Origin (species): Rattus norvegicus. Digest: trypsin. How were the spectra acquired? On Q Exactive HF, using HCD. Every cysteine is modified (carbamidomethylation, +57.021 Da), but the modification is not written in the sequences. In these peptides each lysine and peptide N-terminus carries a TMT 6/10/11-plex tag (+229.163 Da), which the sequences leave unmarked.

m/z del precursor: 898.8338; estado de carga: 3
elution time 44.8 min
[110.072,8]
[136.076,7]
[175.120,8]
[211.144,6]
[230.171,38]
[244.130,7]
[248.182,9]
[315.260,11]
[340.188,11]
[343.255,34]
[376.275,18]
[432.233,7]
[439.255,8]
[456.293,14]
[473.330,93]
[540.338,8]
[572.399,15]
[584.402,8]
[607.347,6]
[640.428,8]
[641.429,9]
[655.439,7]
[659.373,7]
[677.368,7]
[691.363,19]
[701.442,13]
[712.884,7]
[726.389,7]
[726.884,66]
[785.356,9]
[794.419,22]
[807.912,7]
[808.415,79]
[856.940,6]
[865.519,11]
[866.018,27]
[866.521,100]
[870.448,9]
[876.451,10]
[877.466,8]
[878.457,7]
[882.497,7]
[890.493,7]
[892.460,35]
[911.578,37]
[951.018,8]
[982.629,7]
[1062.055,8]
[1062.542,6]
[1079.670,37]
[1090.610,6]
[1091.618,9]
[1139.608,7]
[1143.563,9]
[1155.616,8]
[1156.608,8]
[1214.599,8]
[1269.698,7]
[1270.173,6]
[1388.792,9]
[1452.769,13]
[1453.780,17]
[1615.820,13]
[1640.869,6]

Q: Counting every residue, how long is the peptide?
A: A total of 18 residues.

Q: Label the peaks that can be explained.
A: [(376.275, "y(1)"), (473.330, "y(2)"), (572.399, "y(3)"), (701.442, "y(4)"), (911.578, "y(6)"), (456.293, "y(6)++"), (1079.670, "y(8)"), (540.338, "y(8)++"), (432.233, "b(2)"), (691.363, "b(8)++"), (1452.769, "b(9)"), (726.884, "b(9)++"), (1615.820, "b(10)"), (808.415, "b(10)++"), (856.940, "b(11)++"), (892.460, "b(12)++"), (1062.055, "b(15)++"), (211.144, "int PL"), (340.188, "int PLE"), (439.255, "int PLEV"), (607.347, "int PAPLEV"), (136.076, "immonium Y"), (230.171, "tag ion"), (1453.780, "b(9) isotope")]

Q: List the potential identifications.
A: SN(+0.98)CKPSTFAYPAPLEVPK (95%)

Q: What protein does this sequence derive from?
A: 26S proteasome non-ATPase regulatory subunit 1 (Psmd1, O88761), residues 804 to 821.

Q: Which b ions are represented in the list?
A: b2, b8, b9, b10, b11, b12 and b15.

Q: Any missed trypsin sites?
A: Zero.

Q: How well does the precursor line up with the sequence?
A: The m/z should be 898.8308 in theory, so the error is +3.3 ppm.